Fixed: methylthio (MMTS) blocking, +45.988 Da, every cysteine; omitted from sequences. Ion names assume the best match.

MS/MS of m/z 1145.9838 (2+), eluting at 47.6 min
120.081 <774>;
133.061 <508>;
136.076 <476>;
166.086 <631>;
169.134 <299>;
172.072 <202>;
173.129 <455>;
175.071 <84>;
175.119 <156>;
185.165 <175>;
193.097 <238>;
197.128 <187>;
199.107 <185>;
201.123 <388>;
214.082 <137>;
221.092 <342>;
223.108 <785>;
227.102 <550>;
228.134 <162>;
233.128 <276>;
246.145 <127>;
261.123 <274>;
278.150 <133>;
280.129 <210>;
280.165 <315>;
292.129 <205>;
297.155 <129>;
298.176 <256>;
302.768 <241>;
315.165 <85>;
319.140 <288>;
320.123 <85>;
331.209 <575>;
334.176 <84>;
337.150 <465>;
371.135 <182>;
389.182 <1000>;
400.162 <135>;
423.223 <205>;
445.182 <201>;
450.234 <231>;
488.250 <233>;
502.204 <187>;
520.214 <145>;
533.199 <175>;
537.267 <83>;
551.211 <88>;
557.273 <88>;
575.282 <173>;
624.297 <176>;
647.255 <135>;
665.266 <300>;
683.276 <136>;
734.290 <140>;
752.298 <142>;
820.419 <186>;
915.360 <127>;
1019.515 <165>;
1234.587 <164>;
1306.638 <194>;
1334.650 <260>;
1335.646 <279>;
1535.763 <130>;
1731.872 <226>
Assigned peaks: y2 (223.108) | imm. F (120.081) | y1 (166.086) | imm. Y (136.076) | y4 (337.150) | b8-H2O (665.266) | y4-H2O (319.140) | y5 (450.234) | y3 (280.129) | internal GSF (292.129) | b3 (172.072) | b6-H2O (445.182) | b7-H2O (502.204) | y7 (624.297) | internal LGG (228.134) | b7 (520.214) | b9-H2O (752.298) | b8 (683.276) | b10-H2O (915.360) | internal SLGG (315.165) | y6 (537.267)
Peptide call: GGGGSFGYSYGGGSGGGFSASSLGGGF 0.90
Mods: none; Chemical formula: C100H135N27O36; Share of listed intensity explained: 37%; Bonds covered: 10 of 26; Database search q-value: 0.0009; Organism: Homo sapiens; Cleavage: one end was not made by the enzyme; Order not shown by the fragments: G4-G7, S9-A20

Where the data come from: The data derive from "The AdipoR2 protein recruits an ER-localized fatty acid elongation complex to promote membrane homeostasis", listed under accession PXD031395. The study covers Caenorhabditis elegans and Homo sapiens. Experimental condition: strain: HEK293; material: cells; genotype: HA::AdipoR2 stable expression; extract: anti-HA immunoprecipitate; method: Q Exactive HF, HCD. Digest: trypsin. Frag. method: HCD.